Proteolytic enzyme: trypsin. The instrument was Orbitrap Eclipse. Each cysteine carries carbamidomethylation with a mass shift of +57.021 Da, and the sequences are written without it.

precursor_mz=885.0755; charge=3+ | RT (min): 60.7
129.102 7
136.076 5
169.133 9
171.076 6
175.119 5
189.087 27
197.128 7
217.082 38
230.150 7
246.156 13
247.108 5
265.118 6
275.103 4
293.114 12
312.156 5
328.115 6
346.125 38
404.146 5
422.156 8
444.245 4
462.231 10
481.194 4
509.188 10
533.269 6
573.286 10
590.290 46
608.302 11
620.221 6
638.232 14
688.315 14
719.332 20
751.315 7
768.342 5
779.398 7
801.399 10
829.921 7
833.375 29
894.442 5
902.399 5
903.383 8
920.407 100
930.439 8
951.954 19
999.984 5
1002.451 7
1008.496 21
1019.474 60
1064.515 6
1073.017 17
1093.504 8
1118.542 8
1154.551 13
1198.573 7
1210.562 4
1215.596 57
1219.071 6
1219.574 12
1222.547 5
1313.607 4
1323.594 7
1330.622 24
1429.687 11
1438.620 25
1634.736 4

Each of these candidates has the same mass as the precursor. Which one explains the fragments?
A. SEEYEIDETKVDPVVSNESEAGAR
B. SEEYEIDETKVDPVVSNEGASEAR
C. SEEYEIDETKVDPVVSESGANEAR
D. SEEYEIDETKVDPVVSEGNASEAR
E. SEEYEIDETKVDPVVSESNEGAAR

Answer: B
A count of matched b and y ions gives 29 for A, 31 for B, 27 for C, 29 for D and 27 for E.

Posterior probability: 99%
Peak labels: y1 = 175.119, y2 = 246.156, y4 = 462.231, y5 = 533.269, y6 = 590.290, y7 = 719.332, y8 = 833.375, y9 = 920.407, y10 = 1019.474, y11 = 1118.542, y12 = 1215.596, y12²⁺ = 608.302, y13 = 1330.622, y14 = 1429.687, y15²⁺ = 779.398, y16²⁺ = 829.921, y17²⁺ = 894.442, y18²⁺ = 951.954, y19²⁺ = 1008.496, y20²⁺ = 1073.017, y21²⁺ = 1154.551, y22²⁺ = 1219.071, b2 = 217.082, b3 = 346.125, b4 = 509.188, b5 = 638.232, b6 = 751.315, b11 = 1323.594, b12 = 1438.620, b13²⁺ = 768.342, b14 = 1634.736, y9-H2O = 902.399, y9-NH3 = 903.383, y10-NH3 = 1002.451, y12-NH3 = 1198.573, y13-NH3 = 1313.607, y19-NH3²⁺ = 999.984, y20-NH3²⁺ = 1064.515, y22-NH3²⁺ = 1210.562, b3-H2O = 328.115, b5-H2O = 620.221, a2 = 189.087, a4 = 481.194, int PV-CO = 169.133, int PV = 197.128, int TK = 230.150, int EY-CO = 265.118, int EY-H2O = 275.103, int EY = 293.114, int VDP = 312.156, int EEY-H2O = 404.146, int EEY = 422.156, int TKVD = 444.245, imm Y = 136.076, y22²⁺ isotope = 1219.574